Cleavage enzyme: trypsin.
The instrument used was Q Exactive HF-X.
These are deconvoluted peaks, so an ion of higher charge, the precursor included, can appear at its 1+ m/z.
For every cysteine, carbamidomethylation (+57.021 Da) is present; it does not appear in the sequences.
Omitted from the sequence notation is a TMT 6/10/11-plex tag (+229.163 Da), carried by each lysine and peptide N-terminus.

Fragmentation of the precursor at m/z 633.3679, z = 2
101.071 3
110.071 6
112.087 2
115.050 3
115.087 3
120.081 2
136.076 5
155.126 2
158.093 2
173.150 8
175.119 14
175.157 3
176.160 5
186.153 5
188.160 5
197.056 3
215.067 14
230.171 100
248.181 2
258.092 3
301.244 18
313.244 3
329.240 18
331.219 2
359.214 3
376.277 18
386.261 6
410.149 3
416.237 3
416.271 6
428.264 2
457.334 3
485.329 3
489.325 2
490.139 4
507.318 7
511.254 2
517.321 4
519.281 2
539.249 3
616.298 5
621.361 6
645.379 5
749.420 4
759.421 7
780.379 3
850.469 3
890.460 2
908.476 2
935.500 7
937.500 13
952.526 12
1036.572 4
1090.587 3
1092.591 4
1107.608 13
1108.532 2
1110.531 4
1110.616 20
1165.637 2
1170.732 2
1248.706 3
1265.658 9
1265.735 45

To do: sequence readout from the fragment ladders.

For the precursor at m/z 633.3679 in charge state 2+, the neutral mass is 1264.721 Da.

y series (read from the C-terminus; start 19.018, water plus a proton):
y1 376.277: +357.259 = K(+229.16)
y2 507.318: +131.041 = M
y3 621.361: +114.043 = N
y4 749.420: +128.059 = Q
y5 850.469: +101.049 = T
y6 937.500: +87.031 = S
What remains between the final y ion and the whole peptide (MH+)? 328.23 = V with the terminal +229.16

We read the b series from the N-terminus, starting from a proton (1.007):
b1 329.240: +328.233 = V with the terminal +229.16
b2 416.271: +87.031 = S
b3 517.321: +101.050 = T
b4 645.379: +128.058 = Q
b5 759.421: +114.042 = N
b6 890.460: +131.039 = M
From the final b ion to the full peptide (MH+, water subtracted): 357.26 = K(+229.16)

The matched peptide reads VSTQNMK and has a calculated mass of 1264.722 Da.

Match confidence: very strong
Ion assignments: 101.071 -> imm(Q); 230.171 -> cleaved tag; 301.244 -> a1; 329.240 -> b1; 376.277 -> y1; 416.271 -> b2; 489.325 -> a3; 507.318 -> y2; 517.321 -> b3; 621.361 -> y3; 645.379 -> b4; 749.420 -> y4; 759.421 -> b5; 850.469 -> y5; 890.460 -> b6; 937.500 -> y6; 1265.735 -> precursor